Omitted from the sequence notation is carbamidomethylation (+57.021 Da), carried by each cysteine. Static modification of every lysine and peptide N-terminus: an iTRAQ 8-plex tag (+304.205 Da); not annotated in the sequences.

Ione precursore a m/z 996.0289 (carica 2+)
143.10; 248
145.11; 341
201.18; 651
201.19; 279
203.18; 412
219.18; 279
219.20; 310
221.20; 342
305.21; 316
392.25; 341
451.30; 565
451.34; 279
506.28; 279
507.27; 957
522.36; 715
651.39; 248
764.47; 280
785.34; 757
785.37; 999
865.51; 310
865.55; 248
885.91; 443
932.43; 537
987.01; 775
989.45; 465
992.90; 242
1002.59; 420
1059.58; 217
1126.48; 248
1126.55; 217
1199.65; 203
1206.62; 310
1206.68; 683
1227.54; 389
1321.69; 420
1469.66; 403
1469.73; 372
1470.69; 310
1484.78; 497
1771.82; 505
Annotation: 522.36 -> y2 | 651.39 -> y3 | 764.47 -> y4 | 865.55 -> y5 | 1002.59 -> y6 | 1206.68 -> y8 | 1321.69 -> y9 | 1484.78 -> y10 | 392.25 -> b1 | 507.27 -> b2 | 785.37 -> b4 | 932.43 -> b5 | 989.45 -> b6 | 1227.54 -> b8 | 1469.66 -> b10 | 987.01 -> precursor-H2O^2 | 305.21 -> cleaved tag
Sequences that fit: {"SDYDFGHTLEAK": "near certain, 99%"}
PTMs: only the fixed ones
Theoretical neutral mass: 1990.0257 Da
Backbone bonds with an ion: 10 of 11
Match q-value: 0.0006
Source protein: Protein disulfide-isomerase (Ahy_A07g033739, A0A445C9Y8)
Residues: 192-203
Precursor neutral mass: 1990.043 Da
Order not fixed by the main ion series: A11-K12

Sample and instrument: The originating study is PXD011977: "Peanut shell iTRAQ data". The origin of the sample is Arachis hypogaea. Sample conditions: run type: fraction series; material: shell; extract: high-pH reversed-phase peptide fraction; itraq channels: mixed treatment conditions. The proteins were cleaved with trypsin. Instrument | TripleTOF 5600.